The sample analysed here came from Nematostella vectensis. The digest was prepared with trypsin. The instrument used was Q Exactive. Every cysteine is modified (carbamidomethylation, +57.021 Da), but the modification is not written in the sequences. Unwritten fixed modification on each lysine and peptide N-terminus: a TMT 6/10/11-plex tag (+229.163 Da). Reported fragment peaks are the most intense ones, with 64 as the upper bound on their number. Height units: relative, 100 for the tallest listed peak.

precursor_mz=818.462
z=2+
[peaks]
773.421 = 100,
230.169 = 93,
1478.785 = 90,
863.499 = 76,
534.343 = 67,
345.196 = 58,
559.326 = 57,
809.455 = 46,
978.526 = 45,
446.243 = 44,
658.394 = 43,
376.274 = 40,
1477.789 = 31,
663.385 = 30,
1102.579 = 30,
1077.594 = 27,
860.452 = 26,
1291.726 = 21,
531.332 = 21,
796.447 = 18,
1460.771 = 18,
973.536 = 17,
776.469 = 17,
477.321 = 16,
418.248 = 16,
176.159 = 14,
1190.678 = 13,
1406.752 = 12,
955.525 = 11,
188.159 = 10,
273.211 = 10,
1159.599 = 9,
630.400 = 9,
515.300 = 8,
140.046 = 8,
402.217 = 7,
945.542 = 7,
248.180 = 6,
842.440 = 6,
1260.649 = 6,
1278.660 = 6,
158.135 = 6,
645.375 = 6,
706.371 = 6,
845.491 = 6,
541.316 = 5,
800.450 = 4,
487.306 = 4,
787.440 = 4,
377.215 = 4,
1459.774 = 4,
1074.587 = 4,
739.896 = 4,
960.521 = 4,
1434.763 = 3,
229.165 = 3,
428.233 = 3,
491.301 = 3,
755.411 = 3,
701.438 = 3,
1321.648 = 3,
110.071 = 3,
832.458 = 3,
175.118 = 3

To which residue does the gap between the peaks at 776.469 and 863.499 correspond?
The spacing comes out at 87.030. That corresponds to serine (S), residue mass 87.032.

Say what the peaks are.
376.274 y1; 477.321 y2; 534.343 y3; 663.385 y4; 776.469 y5; 863.499 y6; 978.526 y7; 1077.594 y8; 1190.678 y9; 1291.726 y10; 345.196 b1; 446.243 b2; 559.326 b3; 658.394 b4; 773.421 b5; 860.452 b6; 973.536 b7; 1102.579 b8; 1159.599 b9; 1260.649 b10; 645.375 y4-H2O; 845.491 y6-H2O; 960.521 y7-H2O; 428.233 b2-H2O; 541.316 b3-H2O; 755.411 b5-H2O; 842.440 b6-H2O; 955.525 b7-H2O; 418.248 a2; 531.332 a3; 630.400 a4; 832.458 a6; 945.542 a7; 1074.587 a8; 809.455 prec-H2O++; 230.169 intact tag

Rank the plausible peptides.
DTLVDSLEGTK - almost certain

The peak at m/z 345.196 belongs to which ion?
The peak at m/z 345.196 is the ion b1, which here means the first residue (D), charge 1+.

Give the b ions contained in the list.
b1, b2, b3, b4, b5, b6, b7, b8, b9 and b10.

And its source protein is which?
FAS1 domain-containing protein (NEMVEDRAFT_v1g238669, A7RJ38), residues 469 to 479.

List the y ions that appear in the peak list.
y1, y2, y3, y4, y5, y6, y7, y8, y9 and y10.